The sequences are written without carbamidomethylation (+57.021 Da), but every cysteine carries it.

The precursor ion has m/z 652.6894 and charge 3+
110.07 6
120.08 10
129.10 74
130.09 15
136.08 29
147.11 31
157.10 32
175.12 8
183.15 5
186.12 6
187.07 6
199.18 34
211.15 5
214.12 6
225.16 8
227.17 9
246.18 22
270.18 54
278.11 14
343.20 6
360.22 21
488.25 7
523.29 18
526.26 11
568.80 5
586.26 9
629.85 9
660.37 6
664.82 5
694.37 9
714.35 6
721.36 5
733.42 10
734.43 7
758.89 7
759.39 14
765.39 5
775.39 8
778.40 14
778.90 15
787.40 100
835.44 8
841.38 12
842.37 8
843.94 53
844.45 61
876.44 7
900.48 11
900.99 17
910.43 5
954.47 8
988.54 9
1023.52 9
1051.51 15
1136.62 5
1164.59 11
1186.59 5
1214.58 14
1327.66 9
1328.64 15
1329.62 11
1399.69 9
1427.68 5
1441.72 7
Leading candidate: GVIIGEENRPGTPIYNVK
Match confidence: 0.99
Mods: none
Formula: C87H142N24O27
Backbone bonds with an ion: 12 of 17
Observed mass: 1955.046 Da
Fragment matches: 129.10 is a2 | 130.09 is y1-NH3 | 136.08 is Y immonium | 147.11 is y1 | 157.10 is b2 | 183.15 is PI-CO internal | 186.12 is NV-CO internal | 187.07 is GE internal | 199.18 is II-CO internal | 211.15 is PI internal | 214.12 is NV internal | 227.17 is II internal | 246.18 is y2 | 270.18 is b3 | 278.11 is YN internal | 343.20 is y3-NH3 | 360.22 is y3 | 488.25 is PIYN internal | 523.29 is y4 | 629.85 is y11^2+ | 694.37 is y12^2+ | 733.42 is y6 | 758.89 is y13^2+ | 778.40 is y14-H2O^2+ | 778.90 is y14-NH3^2+ | 787.40 is y14^2+ | 835.44 is y15-NH3^2+ | 843.94 is y15^2+ | 844.45 is y15^2+ iso1 | 900.48 is y16^2+ | 988.54 is y9

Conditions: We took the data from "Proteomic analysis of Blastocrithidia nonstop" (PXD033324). Conditions of this sample: organism: Blastocrithidia nonstop; strain: p57; material: cells; extract: tryptic peptides (FASP). Digested with trypsin. Precursors were fragmented using HCD; instrument: LTQ Orbitrap Elite.